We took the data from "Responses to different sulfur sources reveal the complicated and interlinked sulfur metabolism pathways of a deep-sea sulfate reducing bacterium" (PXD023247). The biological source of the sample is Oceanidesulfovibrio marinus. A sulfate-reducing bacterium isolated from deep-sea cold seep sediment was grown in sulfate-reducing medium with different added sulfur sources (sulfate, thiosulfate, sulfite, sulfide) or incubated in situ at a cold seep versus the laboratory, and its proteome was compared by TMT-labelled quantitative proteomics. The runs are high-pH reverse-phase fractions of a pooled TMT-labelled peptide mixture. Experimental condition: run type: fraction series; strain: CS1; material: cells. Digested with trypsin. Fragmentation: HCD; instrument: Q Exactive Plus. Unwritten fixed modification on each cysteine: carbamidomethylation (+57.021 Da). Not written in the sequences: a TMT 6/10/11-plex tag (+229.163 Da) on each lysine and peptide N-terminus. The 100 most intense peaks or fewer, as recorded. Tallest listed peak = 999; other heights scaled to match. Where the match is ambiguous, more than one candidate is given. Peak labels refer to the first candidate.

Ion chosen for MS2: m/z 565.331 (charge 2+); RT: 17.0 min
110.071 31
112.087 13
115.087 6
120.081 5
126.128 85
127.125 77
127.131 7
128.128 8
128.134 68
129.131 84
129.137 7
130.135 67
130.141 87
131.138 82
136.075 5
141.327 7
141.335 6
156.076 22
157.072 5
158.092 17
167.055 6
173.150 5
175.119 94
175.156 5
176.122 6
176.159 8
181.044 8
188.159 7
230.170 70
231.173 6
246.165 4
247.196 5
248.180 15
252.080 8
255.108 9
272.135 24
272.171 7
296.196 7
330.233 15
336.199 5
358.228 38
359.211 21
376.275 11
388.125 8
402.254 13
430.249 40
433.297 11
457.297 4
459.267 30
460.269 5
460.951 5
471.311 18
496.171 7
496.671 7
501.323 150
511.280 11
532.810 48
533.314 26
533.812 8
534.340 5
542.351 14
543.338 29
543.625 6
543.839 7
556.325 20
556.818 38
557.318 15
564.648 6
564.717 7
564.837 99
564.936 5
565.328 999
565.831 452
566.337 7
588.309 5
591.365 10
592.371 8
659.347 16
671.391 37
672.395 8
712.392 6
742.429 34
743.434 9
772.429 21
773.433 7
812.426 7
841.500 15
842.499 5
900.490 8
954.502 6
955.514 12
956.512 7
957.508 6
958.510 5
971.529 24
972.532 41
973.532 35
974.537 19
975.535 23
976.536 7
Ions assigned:
y1 175.119
y4 459.267
y5 588.309
y6 659.347
y7 772.429
b1 358.228
b2 471.311
b3 542.351
b4 671.391
b5 742.429
b6 841.500
y1-NH3 158.092
y2-NH3 272.135
a1 330.233
precursor-H2O^2 556.325
precursor-NH3^2 556.818
precursor^2 565.328
Imm-R-NH3 112.087
tag ion 230.170
reporter 126.128
reporter 127.125
reporter 127.131
reporter 128.128
reporter 128.134
reporter 129.131
reporter 129.137
reporter 130.135
reporter 130.141
reporter 131.138
y1 isotope 176.122
tag ion isotope 231.173
y4 isotope 460.269
precursor-NH3^2 isotope 557.318
precursor^2 isotope 565.831
precursor^2 2nd isotope 566.337
b4 isotope 672.395
b5 isotope 743.434
y7 isotope 773.433
b6 isotope 842.499
Potential peptides:
* QLAEAVNR, secure
Modifications: only the fixed ones | Formula: C45[13C]4H85N14[15N]O15 | Bonds covered: 7 of 7 | Measured neutral mass: 1128.647 Da | Order taken from the database: none